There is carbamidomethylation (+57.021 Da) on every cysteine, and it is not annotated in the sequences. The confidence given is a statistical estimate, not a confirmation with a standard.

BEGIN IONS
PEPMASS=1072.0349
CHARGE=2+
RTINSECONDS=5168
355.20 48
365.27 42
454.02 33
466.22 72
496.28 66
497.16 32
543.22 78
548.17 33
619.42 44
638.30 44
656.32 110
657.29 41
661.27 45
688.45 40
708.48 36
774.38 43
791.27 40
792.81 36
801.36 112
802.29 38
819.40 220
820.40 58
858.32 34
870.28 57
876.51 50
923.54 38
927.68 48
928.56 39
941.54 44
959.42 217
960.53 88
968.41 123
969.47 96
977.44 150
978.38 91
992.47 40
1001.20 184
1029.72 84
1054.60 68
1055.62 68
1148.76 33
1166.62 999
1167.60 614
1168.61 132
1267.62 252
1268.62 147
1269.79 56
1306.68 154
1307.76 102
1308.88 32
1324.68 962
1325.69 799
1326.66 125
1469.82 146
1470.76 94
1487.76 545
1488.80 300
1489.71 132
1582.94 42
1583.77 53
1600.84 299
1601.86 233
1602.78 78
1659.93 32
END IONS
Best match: AAEN[Deamidated]GVLYGTPTPYEITFAK, 95%
Calculated monoisotopic mass: 2142.0521 Da
Precursor mass error: +1.5 ppm
Bond coverage: 10 of 19
Protein: Glutamate-1-semialdehyde 2,1-aminomutase (hemL, A0A7W0C131)
Taxon: Thermaerobacillus caldiproteolyticus
Order not shown by the fragments: E3-V6, P11-T12, P13-Y14, E15-I16, F18-K20
Fragment ions:
ion	m/z
y3	365.27
y4	466.22
b6	543.22
b7-H2O	638.30
b7	656.32
b7 13C	657.29
y6	708.48
b8-H2O	801.36
b8	819.40
b8 13C	820.40
b9-H2O	858.32
b9	876.51
b10-H2O	959.42
b10-H2O 13C	960.53
y8	968.41
y8 13C	969.47
b10	977.44
b10 13C	978.38
y18++	1001.20
y10	1166.62
y10 13C	1167.60
y11	1267.62
y11 13C	1268.62
y12-H2O	1306.68
y12-H2O 13C	1307.76
y12	1324.68
y12 13C	1325.69
y13-H2O	1469.82
y13	1487.76
y13 13C	1488.80
y14-H2O	1582.94
y14-NH3	1583.77
y14	1600.84
y14 13C	1601.86
b16-H2O	1659.93

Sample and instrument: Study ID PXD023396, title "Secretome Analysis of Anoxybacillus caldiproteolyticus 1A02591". Sampled organism(s): Thermaerobacillus caldiproteolyticus. Secreted proteases of a thermophilic deep-sea hydrothermal vent bacterium were surveyed to understand its role in organic nitrogen degradation. The strain was grown in casein medium and the culture supernatant proteome was analysed in a single run. Culture supernatant after 12 h at 55°C in casein medium; proteins precipitated with TCA/acetone, denatured in guanidine-HCl, reduced, alkylated, trypsin digested, ZipTip C18 desalted; LC-MS/MS on LTQ Orbitrap Elite. Sample conditions: strain: 1A02591; material: culture supernatant (secretome); medium: casein medium (0.3% casein, 0.2% yeast extract, artificial seawater, pH 7.5); time: 12 h growth at 55°C; extract: TCA/acetone precipitated proteins, trypsin digest; genome: JAEILW000000000. The proteins were cleaved with trypsin. MS/MS on LTQ Orbitrap Elite, fragmentation by CID. MS2 resolution: low (0.5 m/z tolerance).